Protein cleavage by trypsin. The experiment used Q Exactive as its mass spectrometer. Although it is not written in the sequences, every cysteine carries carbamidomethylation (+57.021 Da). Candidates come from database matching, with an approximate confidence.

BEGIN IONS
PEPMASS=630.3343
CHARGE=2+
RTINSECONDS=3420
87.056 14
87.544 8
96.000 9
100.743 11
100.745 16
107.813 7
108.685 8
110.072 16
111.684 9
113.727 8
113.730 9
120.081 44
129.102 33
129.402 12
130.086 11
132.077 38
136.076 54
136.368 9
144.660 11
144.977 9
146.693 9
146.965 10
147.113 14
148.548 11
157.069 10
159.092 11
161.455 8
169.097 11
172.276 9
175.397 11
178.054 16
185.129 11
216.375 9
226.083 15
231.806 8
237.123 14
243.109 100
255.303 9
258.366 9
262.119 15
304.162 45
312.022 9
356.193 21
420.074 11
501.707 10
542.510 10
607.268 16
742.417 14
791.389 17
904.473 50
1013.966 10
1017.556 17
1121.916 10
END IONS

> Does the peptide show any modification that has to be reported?
Modifications to report: none.

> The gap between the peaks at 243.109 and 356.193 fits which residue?
Subtraction gives 113.084, which matches the residue mass of leucine or isoleucine (L/I) (113.084).

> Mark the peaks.
- y2, 304.162
- y5, 607.268
- y7, 791.389
- y8, 904.473
- y9, 1017.556
- b2, 243.109
- b3, 356.193
- b2-NH3, 226.083
- a1, 87.056

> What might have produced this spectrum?
NQILALSTDER
Reliability: 99%